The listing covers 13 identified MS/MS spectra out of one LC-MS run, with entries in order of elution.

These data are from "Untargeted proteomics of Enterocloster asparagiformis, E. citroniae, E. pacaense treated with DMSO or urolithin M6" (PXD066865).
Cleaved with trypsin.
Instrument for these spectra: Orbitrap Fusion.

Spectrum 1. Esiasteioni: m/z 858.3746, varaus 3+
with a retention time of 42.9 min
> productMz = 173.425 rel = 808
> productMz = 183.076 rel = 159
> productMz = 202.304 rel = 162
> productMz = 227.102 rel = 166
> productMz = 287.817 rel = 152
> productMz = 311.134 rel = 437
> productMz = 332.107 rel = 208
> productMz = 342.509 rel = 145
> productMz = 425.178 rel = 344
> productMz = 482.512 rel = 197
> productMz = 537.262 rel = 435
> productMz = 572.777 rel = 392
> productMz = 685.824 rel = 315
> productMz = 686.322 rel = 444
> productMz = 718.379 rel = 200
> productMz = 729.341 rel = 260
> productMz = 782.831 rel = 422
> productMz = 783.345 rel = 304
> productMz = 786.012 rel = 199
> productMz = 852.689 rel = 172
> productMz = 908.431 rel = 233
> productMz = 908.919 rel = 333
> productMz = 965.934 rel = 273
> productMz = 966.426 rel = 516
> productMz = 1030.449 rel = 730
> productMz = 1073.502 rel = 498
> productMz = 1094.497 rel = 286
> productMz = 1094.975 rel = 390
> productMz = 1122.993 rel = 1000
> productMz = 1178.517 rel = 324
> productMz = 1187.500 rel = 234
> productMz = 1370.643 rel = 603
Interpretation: EAQGGAEDTQESPEAPEEGAGKEEK - 90%
Intensity explained: 64%
What each peak is:
183.076	b2-H2O+
227.102	int(PE)
311.134	b3-H2O+
425.178	b5-H2O+
537.262	y10++
572.777	y11++
685.824	y13++
686.322	y13++ isotope
718.379	y7+
729.341	y14++
852.689	p-NH3+++
908.431	y17++
965.934	y18++
1030.449	y19++
1073.502	y10+
1094.497	y21++
1122.993	y22++
1178.517	y23-NH3++
1370.643	y13+

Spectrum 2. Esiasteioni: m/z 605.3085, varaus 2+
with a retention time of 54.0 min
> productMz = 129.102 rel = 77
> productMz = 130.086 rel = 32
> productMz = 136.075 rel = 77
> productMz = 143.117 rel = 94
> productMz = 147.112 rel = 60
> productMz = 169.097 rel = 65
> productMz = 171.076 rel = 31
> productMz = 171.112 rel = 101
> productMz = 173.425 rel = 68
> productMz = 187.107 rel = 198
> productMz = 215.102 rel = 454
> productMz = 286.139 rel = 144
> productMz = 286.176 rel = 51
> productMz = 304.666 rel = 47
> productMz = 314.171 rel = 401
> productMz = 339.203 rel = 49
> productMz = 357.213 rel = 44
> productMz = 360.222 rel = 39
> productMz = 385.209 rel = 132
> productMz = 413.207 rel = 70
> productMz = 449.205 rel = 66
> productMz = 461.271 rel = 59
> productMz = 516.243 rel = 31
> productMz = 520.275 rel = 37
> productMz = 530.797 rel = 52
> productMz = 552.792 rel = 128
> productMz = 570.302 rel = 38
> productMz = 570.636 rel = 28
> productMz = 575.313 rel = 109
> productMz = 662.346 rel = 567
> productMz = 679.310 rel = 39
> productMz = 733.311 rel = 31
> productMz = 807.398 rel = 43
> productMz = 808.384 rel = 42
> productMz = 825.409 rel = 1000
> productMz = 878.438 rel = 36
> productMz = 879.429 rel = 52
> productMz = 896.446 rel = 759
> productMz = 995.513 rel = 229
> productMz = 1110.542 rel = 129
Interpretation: VDVAYSNTNVK - 99%
Intensity explained: 88%
What each peak is:
129.102	y1-H2O+
130.086	y1-NH3+
136.075	imm(Y)
143.117	int(VA-CO)
147.112	y1+
171.112	int(VA)
187.107	a2+
215.102	b2+
286.139	int(DVA)
286.176	a3+
314.171	b3+
357.213	a4+
360.222	y3+
385.209	b4+
413.207	y7++
449.205	int(DVAY)
461.271	y4+
575.313	y5+
662.346	y6+
807.398	y7-H2O+
808.384	y7-NH3+
825.409	y7+
878.438	y8-H2O+
896.446	y8+
995.513	y9+
1110.542	y10+

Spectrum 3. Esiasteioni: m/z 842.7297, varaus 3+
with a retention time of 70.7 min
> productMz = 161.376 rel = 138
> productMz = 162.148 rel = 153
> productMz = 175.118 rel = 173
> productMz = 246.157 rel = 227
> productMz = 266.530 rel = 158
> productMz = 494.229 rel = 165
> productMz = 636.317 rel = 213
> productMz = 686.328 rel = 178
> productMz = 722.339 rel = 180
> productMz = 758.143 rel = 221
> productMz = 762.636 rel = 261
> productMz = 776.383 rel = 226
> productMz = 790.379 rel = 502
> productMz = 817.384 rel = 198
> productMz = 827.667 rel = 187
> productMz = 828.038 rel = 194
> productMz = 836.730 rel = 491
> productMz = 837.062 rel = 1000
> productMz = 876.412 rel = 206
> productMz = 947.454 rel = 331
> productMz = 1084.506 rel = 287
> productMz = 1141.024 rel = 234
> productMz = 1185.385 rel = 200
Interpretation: SREFLWQEGHTAHATAEEAEAR - 90%
Intensity explained: 62%
What each peak is:
175.118	y1+
246.157	y2+
686.328	b11++
790.379	b13++
817.384	b14-NH3++
836.730	p-H2O+++
837.062	p-NH3+++
876.412	y8+
947.454	y9+
1084.506	y10+
1141.024	b20++

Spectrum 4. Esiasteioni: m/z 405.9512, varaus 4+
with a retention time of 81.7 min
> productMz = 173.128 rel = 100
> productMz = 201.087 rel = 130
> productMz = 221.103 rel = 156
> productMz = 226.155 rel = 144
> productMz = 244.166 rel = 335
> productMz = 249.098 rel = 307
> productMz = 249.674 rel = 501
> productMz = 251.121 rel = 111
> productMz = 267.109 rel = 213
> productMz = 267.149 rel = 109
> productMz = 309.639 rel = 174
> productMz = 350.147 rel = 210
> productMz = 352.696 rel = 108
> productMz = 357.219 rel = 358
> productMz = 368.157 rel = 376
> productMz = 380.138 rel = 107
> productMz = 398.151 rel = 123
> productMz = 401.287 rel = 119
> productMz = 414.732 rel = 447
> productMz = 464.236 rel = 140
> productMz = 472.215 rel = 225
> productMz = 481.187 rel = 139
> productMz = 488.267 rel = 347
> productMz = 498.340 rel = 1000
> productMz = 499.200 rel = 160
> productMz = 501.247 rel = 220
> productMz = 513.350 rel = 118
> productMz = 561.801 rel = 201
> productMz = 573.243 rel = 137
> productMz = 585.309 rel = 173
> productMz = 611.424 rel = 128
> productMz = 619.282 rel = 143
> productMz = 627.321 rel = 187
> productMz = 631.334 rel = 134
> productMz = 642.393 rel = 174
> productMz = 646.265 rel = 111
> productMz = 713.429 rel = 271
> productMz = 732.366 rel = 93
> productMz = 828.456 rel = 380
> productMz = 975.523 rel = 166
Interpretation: TEHMFFDAERIPK - 99%
Intensity explained: 61%
What each peak is:
201.087	int(AE)
226.155	y2-H2O+
244.166	y2+
249.098	int(EH-H2O)
267.109	int(EH)
350.147	b3-H2O+
357.219	y6++
368.157	b3+
380.138	int(EHM-H2O)
398.151	int(EHM)
414.732	y7++
464.236	y11+++
472.215	int(DAER)
481.187	b4-H2O+
488.267	y8++
499.200	b4+
513.350	y4+
561.801	y9++
627.321	y10++
642.393	y5+
646.265	b5+
713.429	y6+
828.456	y7+
975.523	y8+

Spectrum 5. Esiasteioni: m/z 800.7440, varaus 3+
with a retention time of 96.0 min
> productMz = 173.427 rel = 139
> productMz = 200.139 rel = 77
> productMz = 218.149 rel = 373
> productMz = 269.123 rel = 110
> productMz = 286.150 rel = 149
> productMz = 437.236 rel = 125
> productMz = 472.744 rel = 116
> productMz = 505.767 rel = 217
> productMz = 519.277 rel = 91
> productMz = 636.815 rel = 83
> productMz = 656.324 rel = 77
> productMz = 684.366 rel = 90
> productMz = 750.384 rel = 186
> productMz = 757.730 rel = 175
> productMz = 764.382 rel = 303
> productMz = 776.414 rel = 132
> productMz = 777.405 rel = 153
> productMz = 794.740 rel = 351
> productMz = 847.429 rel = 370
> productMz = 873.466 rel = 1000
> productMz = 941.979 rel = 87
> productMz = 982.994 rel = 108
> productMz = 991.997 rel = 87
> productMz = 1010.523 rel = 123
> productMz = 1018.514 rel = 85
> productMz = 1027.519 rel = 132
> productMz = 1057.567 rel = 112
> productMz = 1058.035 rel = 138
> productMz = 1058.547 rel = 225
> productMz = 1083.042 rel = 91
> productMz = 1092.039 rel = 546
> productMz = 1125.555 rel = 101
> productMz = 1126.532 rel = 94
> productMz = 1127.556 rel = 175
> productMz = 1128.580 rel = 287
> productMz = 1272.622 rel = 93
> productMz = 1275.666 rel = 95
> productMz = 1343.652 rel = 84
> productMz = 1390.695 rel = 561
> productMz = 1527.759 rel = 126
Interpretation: ERPSITYPLAFDHPGSITAEAK - 99%
Intensity explained: 86%
What each peak is:
200.139	y2-H2O+
218.149	y2+
269.123	b2-NH3+
286.150	b2+
437.236	y9++
472.744	b8++
505.767	y10++
519.277	y5+
636.815	y12++
684.366	b6+
757.730	y21+++
764.382	b13++
776.414	y8+
777.405	y15++
794.740	p-H2O+++
847.429	b7+
873.466	y9+
982.994	b18-H2O++
991.997	b18++
1010.523	y10+
1018.514	b19-H2O++
1027.519	b19++
1057.567	b9+
1058.035	y20++
1083.042	b20-H2O++
1092.039	b20++
1125.555	y11+
1127.556	b21++
1272.622	y12+
1275.666	b11+
1343.652	y13+
1390.695	b12+
1527.759	b13+

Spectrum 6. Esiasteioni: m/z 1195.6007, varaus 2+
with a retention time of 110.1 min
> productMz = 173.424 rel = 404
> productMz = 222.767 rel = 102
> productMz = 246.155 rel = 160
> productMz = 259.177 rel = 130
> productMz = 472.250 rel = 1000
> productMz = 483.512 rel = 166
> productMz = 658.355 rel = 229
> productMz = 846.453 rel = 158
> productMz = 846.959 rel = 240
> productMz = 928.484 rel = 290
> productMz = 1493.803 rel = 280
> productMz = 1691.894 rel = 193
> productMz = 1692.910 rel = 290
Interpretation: VDYYGTPTPLQQVGNVSVPEAR - 90%
Intensity explained: 78%
What each peak is:
246.155	y2+
472.250	y4+
658.355	y6+
846.453	y16++
846.959	y16++ isotope
928.484	y9+
1493.803	y14+
1691.894	y16+
1692.910	y16+ isotope

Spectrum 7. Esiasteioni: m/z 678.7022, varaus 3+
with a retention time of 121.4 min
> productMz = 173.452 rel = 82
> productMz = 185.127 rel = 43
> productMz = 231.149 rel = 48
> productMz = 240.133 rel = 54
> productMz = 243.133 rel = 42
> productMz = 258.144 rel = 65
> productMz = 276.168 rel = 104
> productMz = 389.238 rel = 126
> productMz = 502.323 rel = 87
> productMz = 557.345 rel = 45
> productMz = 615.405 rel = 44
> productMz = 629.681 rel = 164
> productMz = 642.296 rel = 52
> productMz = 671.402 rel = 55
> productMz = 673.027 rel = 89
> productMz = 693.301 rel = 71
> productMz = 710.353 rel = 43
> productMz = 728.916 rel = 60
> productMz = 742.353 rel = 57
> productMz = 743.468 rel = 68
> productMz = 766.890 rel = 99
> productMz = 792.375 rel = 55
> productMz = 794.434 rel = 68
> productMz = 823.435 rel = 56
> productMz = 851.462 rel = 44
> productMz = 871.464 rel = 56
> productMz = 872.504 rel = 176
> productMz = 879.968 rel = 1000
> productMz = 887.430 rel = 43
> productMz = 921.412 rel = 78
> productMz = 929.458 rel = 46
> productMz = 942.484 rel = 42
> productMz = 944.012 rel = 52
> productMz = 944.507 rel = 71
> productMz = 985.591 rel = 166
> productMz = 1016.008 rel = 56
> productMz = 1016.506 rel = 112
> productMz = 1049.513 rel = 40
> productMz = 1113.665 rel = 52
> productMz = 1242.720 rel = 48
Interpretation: FKGNMDVEKLEQIILEK - 99%
Intensity explained: 82%
What each peak is:
243.133	int(LE)
258.144	y2-H2O+
276.168	b2+
389.238	y3+
502.323	y4+
557.345	y9++
615.405	y5+
629.681	y16+++
671.402	y11++
673.027	p-NH3+++
693.301	b6+
710.353	b12++
728.916	y12++
743.468	y6+
766.890	b13++
792.375	b7+
794.434	y13++
823.435	b14++
851.462	y14++
871.464	b15-NH3++
872.504	y7+
879.968	b15++
921.412	b8+
944.012	y16++
944.507	b16++
985.591	y8+
1049.513	b9+
1242.720	y10+

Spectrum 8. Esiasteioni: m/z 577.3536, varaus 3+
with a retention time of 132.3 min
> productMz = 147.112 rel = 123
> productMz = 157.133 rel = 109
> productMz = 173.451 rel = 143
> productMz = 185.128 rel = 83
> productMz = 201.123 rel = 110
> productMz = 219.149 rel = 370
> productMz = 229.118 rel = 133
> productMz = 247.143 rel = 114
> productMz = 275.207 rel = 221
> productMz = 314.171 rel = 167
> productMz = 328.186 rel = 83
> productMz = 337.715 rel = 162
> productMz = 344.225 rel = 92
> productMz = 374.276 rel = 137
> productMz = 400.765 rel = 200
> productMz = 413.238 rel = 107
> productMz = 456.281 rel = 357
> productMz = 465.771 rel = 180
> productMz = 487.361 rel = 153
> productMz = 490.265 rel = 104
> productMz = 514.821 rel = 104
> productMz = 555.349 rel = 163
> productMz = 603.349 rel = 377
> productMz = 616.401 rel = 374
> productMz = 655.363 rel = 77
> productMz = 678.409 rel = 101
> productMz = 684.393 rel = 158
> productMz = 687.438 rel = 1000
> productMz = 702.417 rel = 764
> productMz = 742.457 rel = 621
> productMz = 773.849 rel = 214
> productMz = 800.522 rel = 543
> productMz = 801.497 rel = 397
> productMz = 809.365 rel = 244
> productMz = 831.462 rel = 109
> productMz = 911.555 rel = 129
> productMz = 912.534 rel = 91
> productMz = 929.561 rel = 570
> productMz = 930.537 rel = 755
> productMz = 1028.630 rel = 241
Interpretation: FVKDIVVEIAELVKK - 99%
Intensity explained: 77%
What each peak is:
147.112	y1+
157.133	int(IA-CO)
185.128	int(IA)
201.123	int(DI-CO)
219.149	a2+
229.118	int(DI)
247.143	b2+
275.207	y2+
314.171	int(EIA)
328.186	int(DIV)
344.225	y6++
374.276	y3+
400.765	y7++
413.238	int(VEIA)
456.281	y8-H2O++
465.771	b8++
487.361	y4+
490.265	b4+
514.821	y9++
555.349	y10-H2O++
603.349	b5+
616.401	y5+
678.409	y12++
687.438	y6+
702.417	b6+
742.457	y13++
800.522	y7+
911.555	y8-H2O+
929.561	y8+
1028.630	y9+

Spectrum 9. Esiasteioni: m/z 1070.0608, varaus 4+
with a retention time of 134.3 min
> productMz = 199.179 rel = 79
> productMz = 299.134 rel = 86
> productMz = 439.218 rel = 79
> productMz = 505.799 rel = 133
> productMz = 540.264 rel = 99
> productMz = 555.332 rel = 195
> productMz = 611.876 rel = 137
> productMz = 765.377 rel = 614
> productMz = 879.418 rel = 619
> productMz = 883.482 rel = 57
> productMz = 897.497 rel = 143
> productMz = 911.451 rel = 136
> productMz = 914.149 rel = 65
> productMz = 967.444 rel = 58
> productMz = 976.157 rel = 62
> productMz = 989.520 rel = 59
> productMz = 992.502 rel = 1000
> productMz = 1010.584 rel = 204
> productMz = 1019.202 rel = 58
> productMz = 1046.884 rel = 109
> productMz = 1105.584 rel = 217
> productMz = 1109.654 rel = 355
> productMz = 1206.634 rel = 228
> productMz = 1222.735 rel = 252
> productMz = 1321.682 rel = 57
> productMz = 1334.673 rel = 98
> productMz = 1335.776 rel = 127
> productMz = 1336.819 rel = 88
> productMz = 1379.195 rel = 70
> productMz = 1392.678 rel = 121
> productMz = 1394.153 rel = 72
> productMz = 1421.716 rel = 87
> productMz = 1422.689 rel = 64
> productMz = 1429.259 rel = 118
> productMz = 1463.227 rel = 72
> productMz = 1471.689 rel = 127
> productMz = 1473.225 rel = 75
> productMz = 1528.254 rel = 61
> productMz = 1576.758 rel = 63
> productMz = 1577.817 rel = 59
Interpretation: ILKEDLANLVIIGTPEDIGEHSNGLDVSGATIINPQTYEK - 90%
Intensity explained: 79%
What each peak is:
199.179	a2+
439.218	y3+
505.799	b9++
540.264	y4+
555.332	b10++
611.876	b11++
765.377	y6+
879.418	y7+
897.497	b8+
992.502	y8+
1010.584	b9+
1105.584	y9+
1109.654	b10+
1206.634	y10+
1222.735	b11+
1321.682	b25++
1334.673	y12+
1379.195	b26++
1392.678	y26++
1421.716	y13+
1471.689	y28++
1528.254	y29++
1577.817	b31-H2O++

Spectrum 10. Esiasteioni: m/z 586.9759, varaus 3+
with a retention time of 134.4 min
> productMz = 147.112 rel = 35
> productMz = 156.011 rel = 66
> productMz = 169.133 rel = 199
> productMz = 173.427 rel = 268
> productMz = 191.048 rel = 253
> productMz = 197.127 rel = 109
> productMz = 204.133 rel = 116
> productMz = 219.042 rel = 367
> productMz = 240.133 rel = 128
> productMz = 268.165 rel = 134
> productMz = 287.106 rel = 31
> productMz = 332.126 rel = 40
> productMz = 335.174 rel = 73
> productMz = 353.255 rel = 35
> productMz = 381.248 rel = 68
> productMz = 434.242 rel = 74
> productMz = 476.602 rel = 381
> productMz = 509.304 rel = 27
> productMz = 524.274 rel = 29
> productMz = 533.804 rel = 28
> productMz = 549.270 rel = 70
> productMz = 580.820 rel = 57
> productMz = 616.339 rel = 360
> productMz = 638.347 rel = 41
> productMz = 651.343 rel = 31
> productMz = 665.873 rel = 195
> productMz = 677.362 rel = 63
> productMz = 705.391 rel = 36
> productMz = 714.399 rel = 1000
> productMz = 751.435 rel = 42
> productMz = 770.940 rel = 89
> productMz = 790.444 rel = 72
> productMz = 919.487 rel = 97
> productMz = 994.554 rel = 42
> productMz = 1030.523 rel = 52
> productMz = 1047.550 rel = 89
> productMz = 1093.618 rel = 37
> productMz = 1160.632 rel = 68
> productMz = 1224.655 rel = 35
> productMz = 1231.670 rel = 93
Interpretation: GC[+58.0055]LPVALQELKDVMGK - 90%
What each peak is:
147.112	y1+
169.133	int(PV-CO)
191.048	a2+
197.127	int(PV)
204.133	y2+
219.042	b2+
268.165	int(PVA)
332.126	b3+
335.174	y3+
381.248	int(LPVA)
434.242	y4+
476.602	y13+++
509.304	int(PVALQ)
524.274	y9++
549.270	y5+
580.820	y10++
616.339	y11++
638.347	int(PVALQE)
665.873	y12++
677.362	y6+
705.391	y13-H2O++
714.399	y13++
770.940	y14++
790.444	y7+
919.487	y8+
1030.523	y9-NH3+
1047.550	y9+
1160.632	y10+
1231.670	y11+

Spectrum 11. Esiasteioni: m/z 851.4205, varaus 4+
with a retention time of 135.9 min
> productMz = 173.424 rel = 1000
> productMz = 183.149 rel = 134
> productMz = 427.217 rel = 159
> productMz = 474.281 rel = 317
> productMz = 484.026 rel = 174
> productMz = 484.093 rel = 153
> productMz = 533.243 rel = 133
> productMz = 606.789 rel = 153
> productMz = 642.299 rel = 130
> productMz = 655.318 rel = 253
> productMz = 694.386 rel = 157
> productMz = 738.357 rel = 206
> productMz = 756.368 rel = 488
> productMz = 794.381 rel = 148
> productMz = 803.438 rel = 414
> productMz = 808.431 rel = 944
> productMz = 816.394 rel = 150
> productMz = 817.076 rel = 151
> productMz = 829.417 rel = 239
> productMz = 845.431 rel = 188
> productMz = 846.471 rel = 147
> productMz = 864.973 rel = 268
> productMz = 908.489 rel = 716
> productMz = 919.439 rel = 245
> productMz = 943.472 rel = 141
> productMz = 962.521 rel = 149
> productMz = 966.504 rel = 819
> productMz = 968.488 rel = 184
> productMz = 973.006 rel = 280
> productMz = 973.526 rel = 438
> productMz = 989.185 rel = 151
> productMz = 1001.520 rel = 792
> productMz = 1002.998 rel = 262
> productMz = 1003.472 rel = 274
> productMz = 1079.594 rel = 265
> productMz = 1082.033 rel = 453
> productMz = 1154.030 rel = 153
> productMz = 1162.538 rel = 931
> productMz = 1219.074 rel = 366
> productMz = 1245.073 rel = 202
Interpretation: AFEHGITPIIC[+58.0055]C[+58.0055]GESLTQREQGITIDWIR - 90%
What each peak is:
427.217	b8++
474.281	y3+
655.318	b6+
738.357	b7-H2O+
756.368	b7+
803.438	y6+
808.431	y13++
864.973	y14++
908.489	y15++
966.504	b9+
973.006	y16++
1001.520	y17++
1079.594	b10+
1082.033	y18++
1154.030	y19-NH3++
1162.538	y19++
1219.074	y20++

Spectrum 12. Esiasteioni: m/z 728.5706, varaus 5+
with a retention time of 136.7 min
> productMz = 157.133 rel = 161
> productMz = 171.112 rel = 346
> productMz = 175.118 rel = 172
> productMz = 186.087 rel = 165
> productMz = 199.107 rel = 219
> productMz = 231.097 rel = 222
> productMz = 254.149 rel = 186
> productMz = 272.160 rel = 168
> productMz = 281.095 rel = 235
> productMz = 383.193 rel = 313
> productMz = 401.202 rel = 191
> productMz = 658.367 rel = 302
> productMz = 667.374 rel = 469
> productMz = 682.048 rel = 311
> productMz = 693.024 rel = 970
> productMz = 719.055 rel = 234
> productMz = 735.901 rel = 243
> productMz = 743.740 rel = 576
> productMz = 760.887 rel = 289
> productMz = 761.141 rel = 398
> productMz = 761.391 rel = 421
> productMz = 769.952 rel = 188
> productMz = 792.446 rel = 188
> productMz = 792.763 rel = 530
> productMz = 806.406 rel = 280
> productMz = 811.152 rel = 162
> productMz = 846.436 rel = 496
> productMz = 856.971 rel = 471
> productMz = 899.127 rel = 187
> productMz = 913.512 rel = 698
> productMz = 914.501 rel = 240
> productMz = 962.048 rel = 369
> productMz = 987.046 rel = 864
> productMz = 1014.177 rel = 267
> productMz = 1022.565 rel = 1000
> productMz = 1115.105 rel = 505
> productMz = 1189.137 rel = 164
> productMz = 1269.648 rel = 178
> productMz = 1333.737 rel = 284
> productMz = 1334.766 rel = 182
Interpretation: GITEPTPTFSAC[+58.0055]FGQAFLELHPTKYAEELVKR - 90%
What each peak is:
171.112	b2+
175.118	y1+
186.087	int(GQ)
199.107	int(PT)
231.097	int(TE)
254.149	b3-H2O+
272.160	b3+
383.193	b4-H2O+
401.202	b4+
658.367	y16+++
667.374	y11++
682.048	y17+++
735.901	y12++
743.740	y19+++
792.446	y13++
792.763	y20+++
846.436	y21+++
856.971	y14++
899.127	y23+++
913.512	y15++
987.046	y16++
1014.177	y26+++
1022.565	y17++
1115.105	y19++
1333.737	y11+

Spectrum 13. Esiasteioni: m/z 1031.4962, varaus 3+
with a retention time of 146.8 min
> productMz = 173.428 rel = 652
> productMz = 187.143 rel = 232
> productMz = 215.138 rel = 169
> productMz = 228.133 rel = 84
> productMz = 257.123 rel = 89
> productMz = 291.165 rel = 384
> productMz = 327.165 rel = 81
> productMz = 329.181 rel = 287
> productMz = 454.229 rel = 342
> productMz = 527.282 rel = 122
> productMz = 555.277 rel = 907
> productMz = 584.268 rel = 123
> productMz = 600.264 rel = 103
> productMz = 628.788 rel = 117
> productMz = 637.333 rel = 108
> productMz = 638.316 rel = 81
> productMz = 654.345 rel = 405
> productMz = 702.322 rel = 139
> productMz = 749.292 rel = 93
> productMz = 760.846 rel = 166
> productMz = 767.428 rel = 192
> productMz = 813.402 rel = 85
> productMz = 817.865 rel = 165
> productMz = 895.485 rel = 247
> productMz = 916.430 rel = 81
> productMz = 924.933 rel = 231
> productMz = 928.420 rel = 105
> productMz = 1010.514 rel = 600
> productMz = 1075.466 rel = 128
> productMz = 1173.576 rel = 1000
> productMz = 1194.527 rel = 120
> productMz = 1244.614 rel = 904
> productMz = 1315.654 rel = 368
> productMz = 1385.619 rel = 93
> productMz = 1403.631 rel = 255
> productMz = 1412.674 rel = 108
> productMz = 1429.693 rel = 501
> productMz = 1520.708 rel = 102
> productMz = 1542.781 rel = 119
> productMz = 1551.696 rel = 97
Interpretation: TLNPTQGTDSTSAEFINAAYDQLVTYGSK - 99%
Intensity explained: 77%
What each peak is:
187.143	a2+
215.138	b2+
228.133	int(LN)
257.123	int(NAA)
291.165	y3+
327.165	int(PTQ)
329.181	b3+
454.229	y4+
527.282	b5+
555.277	y5+
600.264	int(PTQGTD)
637.333	b6-H2O+
638.316	b6-NH3+
654.345	y6+
767.428	y7+
813.402	b8+
895.485	y8+
1010.514	y9+
1173.576	y10+
1244.614	y11+
1315.654	y12+
1385.619	b14-H2O+
1403.631	b14+
1412.674	y13-NH3+
1429.693	y13+
1542.781	y14+